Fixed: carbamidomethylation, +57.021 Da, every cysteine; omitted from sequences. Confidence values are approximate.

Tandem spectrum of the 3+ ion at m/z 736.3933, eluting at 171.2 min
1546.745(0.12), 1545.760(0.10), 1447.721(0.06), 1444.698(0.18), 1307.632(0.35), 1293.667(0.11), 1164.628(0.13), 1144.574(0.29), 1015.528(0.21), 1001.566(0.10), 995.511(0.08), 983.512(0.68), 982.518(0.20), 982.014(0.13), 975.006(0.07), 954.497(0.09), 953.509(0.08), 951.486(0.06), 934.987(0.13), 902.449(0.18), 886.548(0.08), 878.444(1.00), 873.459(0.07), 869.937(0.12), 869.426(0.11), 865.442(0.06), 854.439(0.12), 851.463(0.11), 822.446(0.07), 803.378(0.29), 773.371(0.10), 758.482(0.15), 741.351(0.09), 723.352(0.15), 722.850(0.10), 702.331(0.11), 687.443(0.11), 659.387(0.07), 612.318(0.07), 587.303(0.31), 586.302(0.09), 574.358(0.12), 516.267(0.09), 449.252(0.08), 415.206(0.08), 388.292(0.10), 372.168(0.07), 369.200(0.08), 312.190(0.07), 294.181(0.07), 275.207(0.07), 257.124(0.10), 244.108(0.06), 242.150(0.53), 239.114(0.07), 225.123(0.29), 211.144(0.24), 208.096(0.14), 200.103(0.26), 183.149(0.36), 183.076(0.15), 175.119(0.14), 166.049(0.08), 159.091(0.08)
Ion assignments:
| m/z | ion |
|---|---|
| 175.119 | y1 |
| 183.149 | internal PL-CO |
| 211.144 | internal PL |
| 225.123 | b2-NH3 |
| 239.114 | internal TH |
| 242.150 | b2 |
| 294.181 | internal PLT-H2O |
| 312.190 | internal PLT |
| 369.200 | y3 |
| 449.252 | internal PLTH |
| 516.267 | y4 |
| 587.303 | y5 |
| 612.318 | internal PLTHY |
| 659.387 | internal PLPLTH |
| 702.331 | y6 |
| 722.850 | y12^2 |
| 723.352 | y12^2 isotope |
| 741.351 | internal PLTHYE |
| 773.371 | y13^2 |
| 803.378 | y7 |
| 869.937 | y15-NH3^2 |
| 878.444 | y15^2 |
| 902.449 | y8 |
| 934.987 | y16^2 |
| 975.006 | y17-NH3^2 |
| 983.512 | y17^2 |
| 1015.528 | y9 |
| 1144.574 | y10 |
| 1307.632 | y11 |
| 1444.698 | y12 |
What it could be:
- LQPLPLTHYELVTDAFGHR | confident, 99%
Modified residues: none
Formula: C102H155N27O28
Mass error: +2.1 ppm
Explained intensity: 65%
Backbone bonds with an ion: 15 of 18
From protein: RNA-binding protein 15 (RBM15, Q96T37)
Order taken from the database: L1-Q2, P5-L6, G17-H18

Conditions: The sample is from Homo sapiens. Conditions of this sample: strain: LoVo. Fragmentation technique: HCD.